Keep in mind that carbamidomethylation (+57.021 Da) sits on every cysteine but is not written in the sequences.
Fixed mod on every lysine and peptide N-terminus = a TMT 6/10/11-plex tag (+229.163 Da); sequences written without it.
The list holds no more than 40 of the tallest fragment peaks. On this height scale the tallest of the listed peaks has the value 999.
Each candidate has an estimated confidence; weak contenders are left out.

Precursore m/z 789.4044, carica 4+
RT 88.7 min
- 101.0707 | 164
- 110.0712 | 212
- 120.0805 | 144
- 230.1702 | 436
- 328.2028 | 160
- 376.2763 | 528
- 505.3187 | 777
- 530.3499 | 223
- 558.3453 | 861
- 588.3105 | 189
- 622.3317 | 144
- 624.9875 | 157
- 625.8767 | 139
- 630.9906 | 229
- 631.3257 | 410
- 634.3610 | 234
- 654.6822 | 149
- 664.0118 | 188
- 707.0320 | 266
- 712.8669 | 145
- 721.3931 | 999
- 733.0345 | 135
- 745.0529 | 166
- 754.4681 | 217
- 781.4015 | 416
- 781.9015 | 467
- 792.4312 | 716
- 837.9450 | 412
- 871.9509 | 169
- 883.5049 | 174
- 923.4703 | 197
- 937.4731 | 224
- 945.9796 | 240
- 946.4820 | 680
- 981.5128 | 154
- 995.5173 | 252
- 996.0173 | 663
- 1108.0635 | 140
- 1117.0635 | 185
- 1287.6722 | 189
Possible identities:
- AASVPVEFQEHHLSEVQNMASEEK | firm
Modifications: only the fixed ones | Elemental formula: C131[13C]8H218N34[15N]2O45S | Bond coverage: 15 of 23 | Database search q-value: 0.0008 | Protein match: Isocitrate dehydrogenase [NAD] subunit, mitochondrial (IDH3B, A0ABI7Z059) | Measured neutral mass: 3153.588 Da | Order taken from the database: A1-V4, P5-V6, F8-E10, S14-E15, Q17-N18
Fragment ions: 376.2763: y1 | 505.3187: y2 | 634.3610: y3 | 721.3931: y4 | 792.4312: y5 | 923.4703: y6 | 558.3453: b4 | 754.4681: b6 | 883.5049: b7 | 1287.6722: b10 | 712.8669: b11 2+ | 781.4015: b12 2+ | 837.9450: b13 2+ | 945.9796: b15 2+ | 630.9906: b15 3+ | 995.5173: b16 2+ | 664.0118: b16 3+ | 937.4731: b15-NH3 2+ | 530.3499: a4 | 101.0707: Imm-Q | 110.0712: Imm-H | 120.0805: Imm-F | 230.1702: whole tag | 631.3257: b15 3+ iso1 | 781.9015: b12 2+ iso1

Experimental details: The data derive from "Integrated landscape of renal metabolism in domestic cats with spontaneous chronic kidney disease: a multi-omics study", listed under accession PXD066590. The analysed material came from Felis catus. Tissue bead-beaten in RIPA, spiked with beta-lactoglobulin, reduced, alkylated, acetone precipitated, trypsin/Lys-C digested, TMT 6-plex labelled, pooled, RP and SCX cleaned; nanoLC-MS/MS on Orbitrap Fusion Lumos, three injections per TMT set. Sample details: material: kidney medulla. The peptides come from proteins digested with trypsin. Data were collected on Orbitrap Fusion Lumos.